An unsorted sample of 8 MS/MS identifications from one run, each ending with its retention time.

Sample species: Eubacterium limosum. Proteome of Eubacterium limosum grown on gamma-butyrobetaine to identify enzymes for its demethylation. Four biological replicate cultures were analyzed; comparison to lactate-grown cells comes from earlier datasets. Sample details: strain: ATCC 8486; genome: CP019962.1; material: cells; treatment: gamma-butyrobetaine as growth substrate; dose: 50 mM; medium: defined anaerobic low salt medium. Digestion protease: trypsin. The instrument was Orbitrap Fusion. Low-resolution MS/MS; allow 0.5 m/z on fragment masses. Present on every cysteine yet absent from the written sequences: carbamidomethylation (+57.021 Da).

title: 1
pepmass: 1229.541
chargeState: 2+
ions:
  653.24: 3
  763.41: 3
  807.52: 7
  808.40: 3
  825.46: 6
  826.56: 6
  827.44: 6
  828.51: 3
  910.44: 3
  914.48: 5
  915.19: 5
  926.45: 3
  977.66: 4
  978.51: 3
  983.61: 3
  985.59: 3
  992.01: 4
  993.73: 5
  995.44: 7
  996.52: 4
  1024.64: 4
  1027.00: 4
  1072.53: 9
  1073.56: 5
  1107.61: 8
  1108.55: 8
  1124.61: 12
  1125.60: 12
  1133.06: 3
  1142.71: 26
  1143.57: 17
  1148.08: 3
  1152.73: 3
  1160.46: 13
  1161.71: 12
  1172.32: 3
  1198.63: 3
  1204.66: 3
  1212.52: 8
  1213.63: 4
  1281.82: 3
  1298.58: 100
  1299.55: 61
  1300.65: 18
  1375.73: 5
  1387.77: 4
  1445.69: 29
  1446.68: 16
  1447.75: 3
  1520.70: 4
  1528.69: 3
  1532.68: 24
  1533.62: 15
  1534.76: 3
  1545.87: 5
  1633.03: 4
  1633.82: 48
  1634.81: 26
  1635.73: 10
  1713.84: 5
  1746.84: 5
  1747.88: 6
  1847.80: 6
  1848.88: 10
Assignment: DQYGFTITSFPESANM(+15.99)YEDVK, confident, 99%
Labelled peaks:
- 1298.58: y11
- 1299.55: y11 M+1
- 1633.82: y14
- 1445.69: y12
- 1634.81: y14 M+1
- 1532.68: y13
- 1446.68: y12 M+1
- 1533.62: y13 M+1
- 1160.46: b10
- 1072.53: y9
- 807.52: b7-H2O
- 995.44: b9-H2O
- 1847.80: y16
- 825.46: b7
- 1747.88: y15 M+1
- 914.48: y7
- 1746.84: y15
- 1073.56: y9 M+1
- 926.45: b8
- 653.24: y5
Eluted at 33.5 min

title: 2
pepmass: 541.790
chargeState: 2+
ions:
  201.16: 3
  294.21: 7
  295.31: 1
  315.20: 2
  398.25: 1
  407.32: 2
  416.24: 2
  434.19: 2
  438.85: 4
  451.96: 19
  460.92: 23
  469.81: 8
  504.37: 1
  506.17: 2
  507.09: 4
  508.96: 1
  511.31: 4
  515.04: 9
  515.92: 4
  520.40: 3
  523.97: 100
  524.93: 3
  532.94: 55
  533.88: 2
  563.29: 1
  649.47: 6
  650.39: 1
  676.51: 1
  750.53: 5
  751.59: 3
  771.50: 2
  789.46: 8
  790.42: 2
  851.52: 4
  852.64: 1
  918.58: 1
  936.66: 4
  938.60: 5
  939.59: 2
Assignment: GSSTTELIFK, confident, 99%
Labelled peaks:
- 532.94: precursor-H2O^2
- 460.92: y8-H2O^2
- 469.81: y8^2
- 789.46: b8
- 294.21: y2
- 649.47: y5
- 750.53: y6
- 938.60: y8
- 851.52: y7
- 936.66: b9
- 520.40: y4
- 751.59: y6 M+1
- 790.42: b8 M+1
- 771.50: b8-H2O
- 407.32: y3
- 939.59: y8 M+1
- 434.19: b5
- 315.20: b4-H2O
- 416.24: b5-H2O
- 650.39: y5 M+1
- 852.64: y7 M+1
- 563.29: b6
Eluted at 27.6 min

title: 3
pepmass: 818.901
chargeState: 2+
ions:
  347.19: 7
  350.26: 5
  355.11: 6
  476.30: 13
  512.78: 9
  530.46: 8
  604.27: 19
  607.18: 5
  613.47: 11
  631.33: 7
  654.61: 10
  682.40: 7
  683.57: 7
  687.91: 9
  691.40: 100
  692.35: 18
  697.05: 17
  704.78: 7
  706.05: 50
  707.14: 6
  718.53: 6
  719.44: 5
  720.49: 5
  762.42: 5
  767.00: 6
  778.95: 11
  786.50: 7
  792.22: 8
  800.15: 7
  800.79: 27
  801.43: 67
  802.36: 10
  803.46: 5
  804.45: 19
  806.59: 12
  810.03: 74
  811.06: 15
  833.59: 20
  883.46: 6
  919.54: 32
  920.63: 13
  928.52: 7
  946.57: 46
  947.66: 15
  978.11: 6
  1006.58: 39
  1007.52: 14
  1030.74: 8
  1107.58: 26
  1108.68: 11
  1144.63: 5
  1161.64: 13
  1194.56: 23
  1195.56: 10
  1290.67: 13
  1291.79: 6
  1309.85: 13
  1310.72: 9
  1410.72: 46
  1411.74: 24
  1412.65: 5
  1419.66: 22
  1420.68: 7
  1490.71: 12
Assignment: IITDSTSDISQEEAK, confident, 99%
Labelled peaks:
- 691.40: y6
- 810.03: precursor-H2O^2
- 706.05: y13^2
- 946.57: b9
- 1410.72: y13
- 1006.58: y9
- 919.54: y8
- 1107.58: y10
- 1411.74: y13 M+1
- 1194.56: y11
- 1419.66: b13
- 833.59: b8
- 604.27: y5
- 804.45: y7
- 692.35: y6 M+1
- 697.05: y13-H2O^2
- 947.66: b9 M+1
- 1007.52: y9 M+1
- 476.30: y4
- 1161.64: b11
- 920.63: y8 M+1
- 1290.67: b12
- 1490.71: b14
- 1108.68: y10 M+1
- 613.47: b6-H2O
- 1195.56: y11 M+1
- 530.46: b5
- 347.19: y3
- 928.52: b9-H2O
- 631.33: b6
- 1420.68: b13 M+1
- 786.50: y7-H2O
- 718.53: b7
- 1291.79: b12 M+1
- 1144.63: b11-NH3
- 762.42: y14^2
Eluted at 23.7 min

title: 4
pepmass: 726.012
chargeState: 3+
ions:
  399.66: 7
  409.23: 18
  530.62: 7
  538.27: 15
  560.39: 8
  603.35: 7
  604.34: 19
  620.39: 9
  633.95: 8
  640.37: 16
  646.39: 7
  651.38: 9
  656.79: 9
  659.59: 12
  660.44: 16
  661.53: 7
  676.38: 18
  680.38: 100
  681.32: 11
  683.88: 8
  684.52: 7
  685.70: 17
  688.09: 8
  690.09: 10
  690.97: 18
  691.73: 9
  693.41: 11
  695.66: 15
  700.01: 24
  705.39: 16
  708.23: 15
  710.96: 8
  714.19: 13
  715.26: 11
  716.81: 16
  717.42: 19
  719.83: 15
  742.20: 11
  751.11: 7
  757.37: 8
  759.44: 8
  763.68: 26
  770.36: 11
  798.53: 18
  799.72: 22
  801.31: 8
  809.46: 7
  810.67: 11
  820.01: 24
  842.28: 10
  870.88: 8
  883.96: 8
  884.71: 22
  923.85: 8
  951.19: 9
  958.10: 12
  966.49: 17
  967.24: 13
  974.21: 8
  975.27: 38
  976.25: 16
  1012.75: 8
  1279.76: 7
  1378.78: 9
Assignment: VQPSFTFENNDVFLEFDK, confident, 99%
Labelled peaks:
- 975.27: y16^2
- 763.68: b13^2
- 820.01: b14^2
- 884.71: b15^2
- 798.53: y6
- 409.23: y3
- 685.70: y11^2
- 640.37: b11^2
- 660.44: b6
- 538.27: y4
- 958.10: b16^2
- 690.09: b12^2
- 651.38: y5
- 1378.78: b12
- 1012.75: y8
- 399.66: y6^2
- 809.46: y13^2
- 661.53: b6 M+1
- 1279.76: b11
Eluted at 36.9 min

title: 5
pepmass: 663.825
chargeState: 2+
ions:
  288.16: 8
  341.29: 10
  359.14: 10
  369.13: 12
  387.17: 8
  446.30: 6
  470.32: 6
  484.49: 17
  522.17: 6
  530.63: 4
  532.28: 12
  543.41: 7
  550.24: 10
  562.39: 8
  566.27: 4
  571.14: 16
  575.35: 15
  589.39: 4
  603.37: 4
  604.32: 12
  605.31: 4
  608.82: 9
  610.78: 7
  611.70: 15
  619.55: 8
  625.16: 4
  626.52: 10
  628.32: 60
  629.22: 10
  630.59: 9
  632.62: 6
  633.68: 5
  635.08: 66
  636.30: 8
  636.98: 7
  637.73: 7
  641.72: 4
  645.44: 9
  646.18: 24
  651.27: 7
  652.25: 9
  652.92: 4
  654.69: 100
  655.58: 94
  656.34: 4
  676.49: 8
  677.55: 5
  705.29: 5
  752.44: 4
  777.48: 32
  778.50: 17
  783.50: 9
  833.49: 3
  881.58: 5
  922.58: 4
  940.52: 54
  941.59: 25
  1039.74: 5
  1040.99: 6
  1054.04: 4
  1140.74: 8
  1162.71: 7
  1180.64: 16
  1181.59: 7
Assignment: GETVYTTEEAVK, confident, 99%
Labelled peaks:
- 654.69: precursor-H2O^2
- 635.08: y11^2
- 940.52: y8
- 777.48: y7
- 941.59: y8 M+1
- 778.50: y7 M+1
- 571.14: y10^2
- 1180.64: b11
- 575.35: y5
- 369.13: b4-H2O
- 532.28: b5-H2O
- 550.24: b5
- 626.52: y11-H2O^2
- 1140.74: y10
- 387.17: b4
- 288.16: b3
- 676.49: y6
- 1181.59: b11 M+1
- 1162.71: b11-H2O
- 651.27: b6
- 446.30: y4
- 881.58: b8
- 752.44: b7
- 922.58: y8-H2O
Eluted at 23.5 min

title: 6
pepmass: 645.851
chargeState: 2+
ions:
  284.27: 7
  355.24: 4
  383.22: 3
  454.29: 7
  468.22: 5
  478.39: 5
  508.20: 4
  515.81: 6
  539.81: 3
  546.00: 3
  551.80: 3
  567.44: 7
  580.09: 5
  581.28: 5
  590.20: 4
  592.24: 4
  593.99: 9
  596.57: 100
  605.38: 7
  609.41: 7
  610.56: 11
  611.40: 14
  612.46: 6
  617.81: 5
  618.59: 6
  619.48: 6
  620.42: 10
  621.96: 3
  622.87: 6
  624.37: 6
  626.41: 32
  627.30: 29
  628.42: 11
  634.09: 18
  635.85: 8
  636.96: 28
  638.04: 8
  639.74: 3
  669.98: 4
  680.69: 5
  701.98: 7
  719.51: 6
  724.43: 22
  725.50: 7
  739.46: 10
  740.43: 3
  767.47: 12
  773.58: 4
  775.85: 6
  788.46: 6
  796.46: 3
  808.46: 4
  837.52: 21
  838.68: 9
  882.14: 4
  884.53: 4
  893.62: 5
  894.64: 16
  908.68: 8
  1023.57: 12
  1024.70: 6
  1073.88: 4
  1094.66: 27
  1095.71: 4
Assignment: VPADAIITEYAK, confident, 99%
Labelled peaks:
- 596.57: y11^2
- 636.96: precursor-H2O^2
- 1094.66: y10
- 724.43: y6
- 837.52: y7
- 611.40: y5
- 1023.57: y9
- 838.68: y7 M+1
- 908.68: y8
- 725.50: y6 M+1
- 567.44: b6
- 454.29: b5
- 612.46: y5 M+1
- 1024.70: y9 M+1
- 355.24: a4
- 1095.71: y10 M+1
- 383.22: b4
Eluted at 29.5 min

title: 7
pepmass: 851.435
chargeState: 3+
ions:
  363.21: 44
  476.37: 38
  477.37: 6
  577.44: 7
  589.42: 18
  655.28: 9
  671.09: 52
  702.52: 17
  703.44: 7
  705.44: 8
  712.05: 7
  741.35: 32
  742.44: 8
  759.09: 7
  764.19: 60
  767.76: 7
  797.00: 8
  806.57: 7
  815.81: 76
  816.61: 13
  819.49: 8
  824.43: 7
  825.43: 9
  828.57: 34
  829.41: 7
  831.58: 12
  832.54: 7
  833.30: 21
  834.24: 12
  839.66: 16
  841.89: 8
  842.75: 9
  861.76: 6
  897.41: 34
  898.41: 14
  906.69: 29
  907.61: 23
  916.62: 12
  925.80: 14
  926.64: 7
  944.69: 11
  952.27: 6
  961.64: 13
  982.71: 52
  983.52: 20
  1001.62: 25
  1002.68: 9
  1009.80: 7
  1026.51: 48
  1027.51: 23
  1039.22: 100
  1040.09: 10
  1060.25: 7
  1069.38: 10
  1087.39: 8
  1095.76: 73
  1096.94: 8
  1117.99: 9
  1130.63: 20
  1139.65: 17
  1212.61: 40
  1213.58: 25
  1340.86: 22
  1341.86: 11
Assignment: WNDPDIGVEWPIEGLELLLSEK, confident, 99%
Labelled peaks:
- 1039.22: b18^2
- 1095.76: b19^2
- 764.19: y13^2
- 982.71: b17^2
- 671.09: y12^2
- 1026.51: b9
- 363.21: y3
- 1212.61: b10
- 476.37: y4
- 897.41: b8
- 828.57: y14^2
- 741.35: b6
- 906.69: y16^2
- 1001.62: y9
- 1213.58: b10 M+1
- 1027.51: b9 M+1
- 1340.86: y12
- 1130.63: y10
- 589.42: y5
- 702.52: y6
- 898.41: b8 M+1
- 831.58: y7
- 944.69: y8
- 1341.86: y12 M+1
- 1069.38: y19^2
- 1002.68: y9 M+1
- 655.28: b11^2
- 742.44: b6 M+1
- 819.49: y14-H2O^2
- 703.44: y6 M+1
- 712.05: b12^2
- 1060.25: y19-H2O^2
- 832.54: y7 M+1
- 477.37: y4 M+1
- 861.76: b15^2
Eluted at 43.3 min

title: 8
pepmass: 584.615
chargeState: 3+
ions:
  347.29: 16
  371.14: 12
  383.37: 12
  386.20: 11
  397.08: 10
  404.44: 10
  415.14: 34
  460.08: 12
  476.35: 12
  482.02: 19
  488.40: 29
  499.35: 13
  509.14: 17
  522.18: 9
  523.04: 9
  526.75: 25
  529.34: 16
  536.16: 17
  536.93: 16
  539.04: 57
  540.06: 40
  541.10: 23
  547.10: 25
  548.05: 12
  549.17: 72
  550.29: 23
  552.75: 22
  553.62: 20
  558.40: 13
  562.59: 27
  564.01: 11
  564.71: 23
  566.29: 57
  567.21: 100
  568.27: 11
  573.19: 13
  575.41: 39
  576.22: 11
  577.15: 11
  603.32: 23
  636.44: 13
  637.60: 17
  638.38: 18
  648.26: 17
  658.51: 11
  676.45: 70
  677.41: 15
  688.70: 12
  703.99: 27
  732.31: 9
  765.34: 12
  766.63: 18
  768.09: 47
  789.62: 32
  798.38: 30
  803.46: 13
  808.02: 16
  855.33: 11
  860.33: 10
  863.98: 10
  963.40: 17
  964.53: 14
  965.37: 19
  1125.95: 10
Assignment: SEQGFVEGEISELEAK, confident, 98%
Labelled peaks:
- 549.17: b5
- 676.45: y6
- 539.04: b10^2
- 768.09: b14^2
- 789.62: y7
- 488.40: y9^2
- 550.29: b5 M+1
- 552.75: y10^2
- 648.26: b6
- 963.40: b9
- 347.29: y3
- 677.41: y6 M+1
- 803.46: b15^2
Eluted at 32.9 min